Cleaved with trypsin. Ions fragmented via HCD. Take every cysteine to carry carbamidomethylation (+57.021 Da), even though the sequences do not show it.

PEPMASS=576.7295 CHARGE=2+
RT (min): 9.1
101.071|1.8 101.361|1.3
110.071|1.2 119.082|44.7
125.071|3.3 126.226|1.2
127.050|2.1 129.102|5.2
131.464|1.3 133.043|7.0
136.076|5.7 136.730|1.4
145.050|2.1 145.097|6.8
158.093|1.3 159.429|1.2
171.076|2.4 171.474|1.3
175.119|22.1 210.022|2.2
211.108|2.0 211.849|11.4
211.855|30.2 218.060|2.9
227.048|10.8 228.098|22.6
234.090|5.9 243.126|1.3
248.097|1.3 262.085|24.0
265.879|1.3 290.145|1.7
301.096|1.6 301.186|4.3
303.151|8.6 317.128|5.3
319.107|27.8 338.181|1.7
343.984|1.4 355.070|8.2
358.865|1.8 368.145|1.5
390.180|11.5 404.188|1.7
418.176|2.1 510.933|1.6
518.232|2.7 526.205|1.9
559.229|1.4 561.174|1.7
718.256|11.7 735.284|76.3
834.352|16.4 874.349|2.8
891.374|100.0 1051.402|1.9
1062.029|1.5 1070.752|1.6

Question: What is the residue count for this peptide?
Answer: The peptide has 10 residues.

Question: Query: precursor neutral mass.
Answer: Using (m/z − 1.00728) × 2, the mass is 1151.444 Da.

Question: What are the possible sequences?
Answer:
1) TCGVCGNNDR [confident, 99%]

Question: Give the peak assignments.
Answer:
C(cam) immonium 133.043
y1-NH3 158.093
y1 175.119
int(CG) 218.060
a2 234.090
b2 262.085
y2 290.145
b3-H2O 301.096
int(CGV) 317.128
b3 319.107
y6²⁺ 368.145
a4 390.180
y3 404.188
b4 418.176
y4 518.232
y9²⁺ 526.205
y6-NH3 718.256
y6 735.284
y7 834.352
y8-NH3 874.349
y8 891.374
y9 1051.402

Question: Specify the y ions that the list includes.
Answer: y1, y2, y3, y4, y6, y7, y8 and y9.

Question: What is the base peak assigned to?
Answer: The peak at m/z 891.374 comes from y8, that is, the last 8 residues (GVCGNNDR), charge 1+.